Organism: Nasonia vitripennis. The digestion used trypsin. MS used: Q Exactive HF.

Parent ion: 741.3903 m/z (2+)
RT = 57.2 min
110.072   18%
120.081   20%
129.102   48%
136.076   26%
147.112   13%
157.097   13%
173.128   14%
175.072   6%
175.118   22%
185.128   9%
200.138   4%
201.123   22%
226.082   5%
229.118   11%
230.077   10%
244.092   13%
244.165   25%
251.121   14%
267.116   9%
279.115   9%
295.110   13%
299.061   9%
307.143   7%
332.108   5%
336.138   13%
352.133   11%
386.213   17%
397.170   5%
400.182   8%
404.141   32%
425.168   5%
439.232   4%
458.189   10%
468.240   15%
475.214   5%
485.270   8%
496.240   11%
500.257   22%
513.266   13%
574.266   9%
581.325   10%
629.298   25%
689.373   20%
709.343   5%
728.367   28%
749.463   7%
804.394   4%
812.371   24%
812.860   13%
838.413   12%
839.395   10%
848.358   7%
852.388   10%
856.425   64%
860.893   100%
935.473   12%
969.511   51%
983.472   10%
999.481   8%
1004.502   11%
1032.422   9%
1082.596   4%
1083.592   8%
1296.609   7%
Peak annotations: y1 175.118, y3 386.213, y4 500.257, y5 629.298, y6 728.367, y7 856.425, y8 969.511, y9 1082.596, b2 157.097, b4 400.182, b5 513.266, y7-H2O 838.413, y7-NH3 839.395, b5-NH3 496.240, a2 129.102, a5 485.270
Putative peptide: GVENLIQVENPNR
Match probability: 0.99
Modified residues: none; Monoisotopic mass: 1480.7634 Da; Matched intensity: 36%; Bonds covered: 9 of 12; Source protein: Casein kinase substrate phosphoprotein PP28 domain-containing protein (A0A7M7IVV0); Protein positions: 87-99; Observed mass: 1480.766 Da
Another precursor seems to contribute: SSNDVPPDDYESLDHIYTR, 3+, precursor 741.67. Ions: b2 175.072, b4 404.141, y3 439.232, y5 689.373, y6 804.394